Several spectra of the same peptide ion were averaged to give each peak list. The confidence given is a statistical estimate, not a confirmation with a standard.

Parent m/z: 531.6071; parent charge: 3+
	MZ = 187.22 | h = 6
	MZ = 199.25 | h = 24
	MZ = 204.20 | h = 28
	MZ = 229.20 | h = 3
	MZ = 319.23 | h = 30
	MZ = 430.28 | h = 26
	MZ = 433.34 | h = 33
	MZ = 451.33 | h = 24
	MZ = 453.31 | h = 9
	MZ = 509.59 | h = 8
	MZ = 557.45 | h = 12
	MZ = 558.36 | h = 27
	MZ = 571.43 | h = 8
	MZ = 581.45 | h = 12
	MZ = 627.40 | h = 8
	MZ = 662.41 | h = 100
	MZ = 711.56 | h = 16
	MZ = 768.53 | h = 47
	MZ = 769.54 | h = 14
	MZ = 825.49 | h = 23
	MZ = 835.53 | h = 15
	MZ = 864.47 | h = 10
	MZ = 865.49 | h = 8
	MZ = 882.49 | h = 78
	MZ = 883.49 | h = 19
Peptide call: HLVTFLGYSQQDGK
P(correct): 99%
Theoretical neutral mass: 1591.7995 Da
Matched intensity: 84%
Residues whose order the peaks leave open: H1-T4, F5-L6, S9-Q11, G13-K14
Ions assigned:
- 662.41: y(6)
- 882.49: y(8)
- 768.53: b(7)
- 433.34: b(4)-H2O
- 319.23: y(3)
- 204.20: y(2)
- 558.36: y(5)-NH3
- 430.28: y(4)-NH3
- 451.33: b(4)
- 825.49: y(7)
- 883.49: y(8) isotope
- 711.56: b(6)
- 769.54: b(7) isotope
- 557.45: y(5)-H2O
- 864.47: y(8)-H2O
- 187.22: y(2)-NH3

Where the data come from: Derived from Zea mays. Fragmentation: HCD. The fragment scans are low resolution (about ±0.5 m/z).